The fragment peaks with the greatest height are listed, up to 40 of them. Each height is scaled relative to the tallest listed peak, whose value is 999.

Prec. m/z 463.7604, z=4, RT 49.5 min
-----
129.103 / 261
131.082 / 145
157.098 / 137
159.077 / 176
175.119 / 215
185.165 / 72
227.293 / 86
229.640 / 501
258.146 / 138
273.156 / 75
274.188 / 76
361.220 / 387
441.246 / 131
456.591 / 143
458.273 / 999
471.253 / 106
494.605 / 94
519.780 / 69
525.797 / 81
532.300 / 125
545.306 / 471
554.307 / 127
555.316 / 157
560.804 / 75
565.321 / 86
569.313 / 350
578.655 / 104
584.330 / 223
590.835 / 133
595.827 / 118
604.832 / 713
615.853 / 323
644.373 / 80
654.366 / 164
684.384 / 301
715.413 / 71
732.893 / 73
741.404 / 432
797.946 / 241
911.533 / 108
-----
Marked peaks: 129.10 is internal GV-CO | 131.08 is a2 | 157.10 is internal GV | 159.08 is b2 | 175.12 is y1 | 229.64 is y4²⁺ | 258.15 is b3 | 273.16 is y5²⁺ | 274.19 is y2 | 361.22 is y3 | 441.25 is y4-NH3 | 456.59 is y12³⁺ | 458.27 is y4 | 471.25 is b8²⁺ | 494.61 is y13³⁺ | 519.78 is b9²⁺ | 532.30 is y14³⁺ | 545.31 is y5 | 560.80 is b10-NH3²⁺ | 565.32 is y15³⁺ | 569.31 is b10²⁺ | 584.33 is y16³⁺ | 595.83 is b11-H2O²⁺ | 604.83 is b11²⁺ | 615.85 is y11²⁺ | 644.37 is y6 | 654.37 is b12²⁺ | 684.38 is y12²⁺ | 715.41 is y7 | 732.89 is y13-NH3²⁺ | 741.40 is y13²⁺ | 797.95 is y14²⁺ | 911.53 is y9
Putative peptide: TGVLNHYRPVAVSPSVR
Confidence: high, 99%
Alternatives: none
Modified residues: none
Chemical formula: C82H134N26O23
Explained intensity: 91%
Bonds covered: 15 of 16
Neutral mass: 1851.012 Da
Cleavage: one end was not made by the enzyme
Stretches of unproven order: Y7-R8

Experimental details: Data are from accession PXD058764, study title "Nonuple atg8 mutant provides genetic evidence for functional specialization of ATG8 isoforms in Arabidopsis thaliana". The sample was prepared from Arabidopsis thaliana. The sample: strain: Col-0; material: seedlings, 7-day-old; extract: streptavidin pull-down of biotinylated proteins, on-bead trypsin digest. Proteins were proteolysed with trypsin. The fragmentation method was HCD, and the measurements were made on Orbitrap Exploris 480.